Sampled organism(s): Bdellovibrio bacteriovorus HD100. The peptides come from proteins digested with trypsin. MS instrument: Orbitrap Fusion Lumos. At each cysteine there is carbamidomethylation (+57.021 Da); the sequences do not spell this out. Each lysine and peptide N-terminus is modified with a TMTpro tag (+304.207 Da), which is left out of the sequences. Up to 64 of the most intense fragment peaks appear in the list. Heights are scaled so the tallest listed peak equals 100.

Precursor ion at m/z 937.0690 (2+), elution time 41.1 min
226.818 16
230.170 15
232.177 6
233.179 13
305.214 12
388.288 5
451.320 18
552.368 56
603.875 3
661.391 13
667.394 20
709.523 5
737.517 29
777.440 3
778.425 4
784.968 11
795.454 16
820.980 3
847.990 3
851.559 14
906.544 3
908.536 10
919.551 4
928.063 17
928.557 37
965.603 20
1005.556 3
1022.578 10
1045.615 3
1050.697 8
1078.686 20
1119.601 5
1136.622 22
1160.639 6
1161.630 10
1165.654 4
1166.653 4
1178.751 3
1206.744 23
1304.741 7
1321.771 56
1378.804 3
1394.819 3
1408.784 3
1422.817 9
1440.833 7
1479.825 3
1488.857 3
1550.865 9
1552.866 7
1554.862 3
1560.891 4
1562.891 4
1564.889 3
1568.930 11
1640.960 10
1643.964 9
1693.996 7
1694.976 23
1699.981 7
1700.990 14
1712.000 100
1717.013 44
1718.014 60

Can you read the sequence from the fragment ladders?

The neutral mass of the precursor (m/z 937.0690, 2+) is 1872.123 Da.

y fragments, read from the C-terminus, starting with one water and one proton (19.018):
y1 451.320: +432.302 = K(+304.21)
y2 552.368: +101.048 = T
y3 667.394: +115.026 = D
y4 795.454: +128.060 = Q
y5 908.536: +113.082 = L/I
y6 1022.578: +114.042 = N
y7 1136.622: +114.044 = N
Difference between MH+ and the last y ion: 736.51 = K(+304.21) with the terminal +304.21

b ladder as read from the N-terminus, with a proton (1.007) as the base:
b1 737.517: +736.510 = K(+304.21) with the terminal +304.21
b2 851.559: +114.042 = N
b3 965.603: +114.044 = N
b4 1078.686: +113.083 = L/I
b5 1206.744: +128.058 = Q
b6 1321.771: +115.027 = D
b7 1422.817: +101.046 = T
Mass difference, last b ion to MH+ minus H2O: 432.30 = K(+304.21)

It matches KNNLQDTK, which is 1872.125 Da by calculation. Note that the steps do not separate L from I.

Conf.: 0.99
Fragment matches: 1321.771 is b6+; 552.368 is y2+; 928.557 is p-NH3++; 737.517 is b1+; 1206.744 is b5+; 1136.622 is y7+; 667.394 is y3+; 965.603 is b3+; 1078.686 is b4+; 451.320 is y1+; 928.063 is p-H2O++; 795.454 is y4+; 851.559 is b2+; 661.391 is b6++; 305.214 is whole tag; 1022.578 is y6+; 908.536 is y5+; 1422.817 is b7+; 1050.697 is a4+; 1304.741 is b6-NH3+; 1119.601 is y7-NH3+; 709.523 is a1+; 778.425 is y4-NH3+; 1178.751 is a5+; 1394.819 is a7+; 777.440 is y4-H2O+; 603.875 is b5++; 1005.556 is y6-NH3+